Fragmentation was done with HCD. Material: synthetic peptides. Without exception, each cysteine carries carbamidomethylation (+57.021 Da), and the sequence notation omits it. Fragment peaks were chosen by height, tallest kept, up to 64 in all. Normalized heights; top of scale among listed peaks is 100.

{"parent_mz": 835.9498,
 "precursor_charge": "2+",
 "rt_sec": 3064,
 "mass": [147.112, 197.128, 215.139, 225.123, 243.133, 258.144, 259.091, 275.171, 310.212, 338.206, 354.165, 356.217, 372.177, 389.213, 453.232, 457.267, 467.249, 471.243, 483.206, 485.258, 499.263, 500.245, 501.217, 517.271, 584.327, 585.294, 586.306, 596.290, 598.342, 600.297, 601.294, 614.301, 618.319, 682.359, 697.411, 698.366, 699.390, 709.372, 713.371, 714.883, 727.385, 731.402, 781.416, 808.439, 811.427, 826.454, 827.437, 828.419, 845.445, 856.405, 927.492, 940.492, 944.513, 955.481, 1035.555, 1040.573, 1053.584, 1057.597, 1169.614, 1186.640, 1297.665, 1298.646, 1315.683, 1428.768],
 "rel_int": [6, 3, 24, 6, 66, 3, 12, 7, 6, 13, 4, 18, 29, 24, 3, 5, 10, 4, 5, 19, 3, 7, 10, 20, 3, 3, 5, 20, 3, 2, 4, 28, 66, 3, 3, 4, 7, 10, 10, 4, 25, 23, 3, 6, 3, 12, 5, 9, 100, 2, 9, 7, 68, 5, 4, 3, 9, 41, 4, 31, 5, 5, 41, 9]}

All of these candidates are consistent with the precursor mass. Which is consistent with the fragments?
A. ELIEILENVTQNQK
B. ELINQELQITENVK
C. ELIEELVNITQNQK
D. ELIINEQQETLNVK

Result: C, ELIEELVNITQNQK. For the b and y ions, the match counts are 14 for A, 6 for B, 21 for C and 6 for D.

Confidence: confident, 99%
Fragment assignments:
ion	m/z
y1	147.112
a2	215.139
b2-H2O	225.123
b2	243.133
y2-NH3	258.144
internal-EE	259.091
y2	275.171
b3-H2O	338.206
internal-IEE-H2O	354.165
b3	356.217
internal-IEE	372.177
y3	389.213
a4	457.267
b4-H2O	467.249
internal-EELV	471.243
b4	485.258
y4-H2O	499.263
y4-NH3	500.245
y4	517.271
a5	586.306
b5-H2O	596.290
y5-NH3	601.294
b5	614.301
y5	618.319
a6	699.390
b6-H2O	709.372
y12++	714.883
b6	727.385
y6	731.402
b7-H2O	808.439
b7	826.454
precursor-NH3++	827.437
y7-NH3	828.419
y7	845.445
y8-NH3	927.492
b8	940.492
y8	944.513
y9-NH3	1040.573
b9	1053.584
y9	1057.597
y10-NH3	1169.614
y10	1186.640
y11-H2O	1297.665
y11-NH3	1298.646
y11	1315.683
y12	1428.768